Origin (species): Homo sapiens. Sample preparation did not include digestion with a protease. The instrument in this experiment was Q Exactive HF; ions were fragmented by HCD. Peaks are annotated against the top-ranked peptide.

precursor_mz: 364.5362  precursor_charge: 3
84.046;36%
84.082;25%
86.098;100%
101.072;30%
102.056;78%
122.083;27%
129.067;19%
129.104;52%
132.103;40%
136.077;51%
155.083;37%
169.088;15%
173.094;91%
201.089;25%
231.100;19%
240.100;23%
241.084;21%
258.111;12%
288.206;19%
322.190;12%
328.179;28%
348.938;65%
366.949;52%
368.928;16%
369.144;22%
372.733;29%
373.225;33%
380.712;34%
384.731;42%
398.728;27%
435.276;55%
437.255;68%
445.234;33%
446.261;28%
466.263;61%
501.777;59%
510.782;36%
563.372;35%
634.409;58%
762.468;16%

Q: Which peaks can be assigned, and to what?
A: y1 +L 132.103, y2 +R 288.206, y3 +F 435.276, y4 +K 563.372, y5 +A 634.409, y6 +Q 762.468, y7++ +E 446.261, y8++ +E 510.782, b2 +AE 201.089, y6-NH3++ 373.225, y7-H2O++ 437.255, y8-H2O++ 501.777, a2 173.094, internal EQ-H2O 240.100, internal EQ 258.111, imm. E-H2O 84.046, imm. K-NH3 84.082, imm. L/I 86.098, imm. Q 101.072, imm. E 102.056

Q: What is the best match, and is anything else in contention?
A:
  AEEQAKFRL (firm, 99%)

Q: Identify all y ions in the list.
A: y1, y2, y3, y4, y5, y6, y7 and y8.

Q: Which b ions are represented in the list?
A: b2.

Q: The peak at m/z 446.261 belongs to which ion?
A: m/z 446.261, ion y7++, the last 7 residues (EQAKFRL), charge 2+.